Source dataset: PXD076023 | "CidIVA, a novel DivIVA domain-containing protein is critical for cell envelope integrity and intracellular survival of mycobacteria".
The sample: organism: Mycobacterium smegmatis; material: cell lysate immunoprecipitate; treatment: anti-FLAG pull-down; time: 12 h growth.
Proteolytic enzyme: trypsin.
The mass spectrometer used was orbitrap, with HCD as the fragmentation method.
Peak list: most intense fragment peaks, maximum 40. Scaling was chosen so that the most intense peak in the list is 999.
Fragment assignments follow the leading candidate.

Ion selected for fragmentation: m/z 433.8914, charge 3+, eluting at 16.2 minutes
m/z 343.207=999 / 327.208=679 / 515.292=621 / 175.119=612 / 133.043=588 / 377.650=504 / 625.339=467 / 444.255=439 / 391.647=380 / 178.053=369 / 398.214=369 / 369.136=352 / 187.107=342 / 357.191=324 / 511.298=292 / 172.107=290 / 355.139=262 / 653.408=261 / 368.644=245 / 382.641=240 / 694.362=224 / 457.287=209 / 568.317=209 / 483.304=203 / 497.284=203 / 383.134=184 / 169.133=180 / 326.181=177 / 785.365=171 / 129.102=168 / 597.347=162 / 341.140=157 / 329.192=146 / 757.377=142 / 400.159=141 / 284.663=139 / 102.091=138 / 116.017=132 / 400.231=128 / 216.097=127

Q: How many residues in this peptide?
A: A total of 13 residues.

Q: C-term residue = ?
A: R = arginine.

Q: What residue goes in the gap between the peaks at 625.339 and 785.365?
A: With a residue mass of 160.031, cysteine (C) with carbamidomethylation matches the gap of 160.026.

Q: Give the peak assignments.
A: 175.119 y1 +R, 343.207 y3 +PA, 172.107 y3 2+, 444.255 y4 +T, 515.292 y5 +A, 398.214 b4, 511.298 b5 +I, 568.317 b6 +G, 284.663 b6 2+, 625.339 b7 +G, 785.365 b8 +C[+57.0215], 326.181 y3-NH3, 497.284 y5-H2O, 483.304 a5, 597.347 a7, 757.377 a8, 133.043 Imm-C(cam)

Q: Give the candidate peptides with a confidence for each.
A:
* RPGSIGGC[+57.0215]ATPAR (confident)

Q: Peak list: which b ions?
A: b4, b5, b6, b7 and b8.

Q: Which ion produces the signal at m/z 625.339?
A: The ion observed at m/z 625.339 is b7. It represents the first 7 residues (RPGSIGG), charge 1+.

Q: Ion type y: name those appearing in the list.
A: y1, y3, y4 and y5.

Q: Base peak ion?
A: The ion at m/z 343.207 is y3, corresponding to the last 3 residues (PAR), charge 1+.